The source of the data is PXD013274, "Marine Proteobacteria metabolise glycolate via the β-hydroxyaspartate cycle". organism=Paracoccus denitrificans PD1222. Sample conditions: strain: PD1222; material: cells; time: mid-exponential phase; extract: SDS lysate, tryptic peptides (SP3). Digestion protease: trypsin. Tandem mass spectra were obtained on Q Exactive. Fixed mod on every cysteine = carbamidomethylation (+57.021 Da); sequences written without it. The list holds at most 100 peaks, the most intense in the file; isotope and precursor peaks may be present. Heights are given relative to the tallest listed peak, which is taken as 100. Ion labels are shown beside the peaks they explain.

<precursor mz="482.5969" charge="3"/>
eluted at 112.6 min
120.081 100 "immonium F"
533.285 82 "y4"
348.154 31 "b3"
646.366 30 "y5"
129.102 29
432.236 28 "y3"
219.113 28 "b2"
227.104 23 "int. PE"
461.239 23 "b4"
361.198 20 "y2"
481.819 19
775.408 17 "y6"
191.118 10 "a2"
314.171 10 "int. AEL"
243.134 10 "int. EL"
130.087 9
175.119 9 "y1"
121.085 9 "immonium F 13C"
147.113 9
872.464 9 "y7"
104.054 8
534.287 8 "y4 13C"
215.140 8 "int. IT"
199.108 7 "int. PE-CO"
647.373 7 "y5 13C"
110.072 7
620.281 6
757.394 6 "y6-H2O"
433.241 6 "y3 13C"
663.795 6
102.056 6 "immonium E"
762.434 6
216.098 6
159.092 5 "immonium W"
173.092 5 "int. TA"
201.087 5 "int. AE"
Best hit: FAELLPEITAWR - confident, 99%
Mods: none | Formula: C69H104N16O18 | Calculated monoisotopic mass: 1444.7715 Da | Bonds covered: 10 of 11 | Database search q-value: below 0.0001 | Protein match: Amidohydrolase (Pden_0610, A1AZM8) | Organism: Paracoccus denitrificans | Precursor neutral mass: 1444.769 Da